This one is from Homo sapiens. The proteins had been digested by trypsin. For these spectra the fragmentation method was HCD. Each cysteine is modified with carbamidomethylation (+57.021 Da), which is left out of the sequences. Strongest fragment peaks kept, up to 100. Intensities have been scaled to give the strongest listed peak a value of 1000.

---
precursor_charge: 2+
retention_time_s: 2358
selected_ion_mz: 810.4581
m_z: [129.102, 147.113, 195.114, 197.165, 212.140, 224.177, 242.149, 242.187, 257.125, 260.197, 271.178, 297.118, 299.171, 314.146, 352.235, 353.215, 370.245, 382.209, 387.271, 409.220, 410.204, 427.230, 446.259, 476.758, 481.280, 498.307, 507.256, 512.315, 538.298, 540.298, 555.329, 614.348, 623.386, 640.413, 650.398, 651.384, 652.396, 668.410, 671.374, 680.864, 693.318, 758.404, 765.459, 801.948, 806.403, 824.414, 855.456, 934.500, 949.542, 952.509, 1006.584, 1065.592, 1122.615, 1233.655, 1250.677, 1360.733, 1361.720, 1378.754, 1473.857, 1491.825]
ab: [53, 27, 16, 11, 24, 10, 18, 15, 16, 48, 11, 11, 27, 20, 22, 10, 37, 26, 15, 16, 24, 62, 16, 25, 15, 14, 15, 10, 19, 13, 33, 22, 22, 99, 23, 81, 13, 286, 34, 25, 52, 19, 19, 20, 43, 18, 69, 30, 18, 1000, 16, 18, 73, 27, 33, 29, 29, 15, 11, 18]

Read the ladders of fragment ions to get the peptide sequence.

Precursor m/z 810.4581, charge 2+, neutral mass 1618.902 Da.

y series (read from the C-terminus; start 19.018, water plus a proton):
y1 147.113: +128.095 = K
y2 260.197: +113.084 = L/I
y ion 446.259: +186.062 = a gap, perhaps W, or A + D, or E + G
y ion 614.348: +168.089 = a gap, perhaps A + P
y ion 671.374: +57.026 = G
y ion 758.404: +87.030 = S
y ion 855.456: +97.052 = P
y ion 952.509: +97.053 = P
y ion 1065.592: +113.083 = L/I
y ion 1122.615: +57.023 = G
y ion 1250.677: +128.062 = Q
y ion 1378.754: +128.077 = Q
y ion 1491.825: +113.071 = L/I
The whole peptide (MH+) lies 128.08 above the last y ion, matching K

b series, N-terminal residue first, counted from a proton (1.007):
b2 242.187: +241.180 = a gap, perhaps K + L/I
b3 370.245: +128.058 = Q
b4 498.307: +128.062 = Q
b5 555.329: +57.022 = G
b6 668.410: +113.081 = L/I
b7 765.459: +97.049 = P
b9 949.542: +184.083 = a gap, perhaps P + S
b ion 1360.733: +411.191 = an unread stretch
Between the last b ion and the whole peptide (MH+ - H2O): 241.17 = a gap, perhaps K + L/I

These steps get as far as KLQQGLPPSG[168.089 Da][186.062 Da]LK, leaving the gaps open. Leu and Ile weigh the same, so both are written L.

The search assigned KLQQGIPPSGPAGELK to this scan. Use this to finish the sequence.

168.089 Da is PA, whose residues add up to 168.090.
186.062 Da is GE, whose residues add up to 186.064.
The whole peptide comes to 1618.904 Da, against 1618.902 measured.

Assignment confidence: 0.99
Peak assignments:
y1-H2O 129.102
y1 147.113
internal PP 195.114
b2-H2O 224.177
internal LQ 242.149
b2 242.187
internal QQ 257.125
y2 260.197
internal QGI 299.171
internal QQG 314.146
b3-H2O 352.235
b3-NH3 353.215
b3 370.245
internal PSGPA 410.204
internal LQQG 427.230
y4 446.259
y10++ 476.758
b4-NH3 481.280
b4 498.307
internal PPSGPA 507.256
b5-NH3 538.298
b5 555.329
y6 614.348
a6 640.413
b6-H2O 650.398
b6-NH3 651.384
b6 668.410
y7 671.374
b14++ 680.864
y8 758.404
b7 765.459
parent-NH3++ 801.948
y9 855.456
y10-H2O 934.500
b9 949.542
y10 952.509
b10 1006.584
y11 1065.592
y12 1122.615
y13-NH3 1233.655
y13 1250.677
b14 1360.733
y14-NH3 1361.720
y14 1378.754
y15 1491.825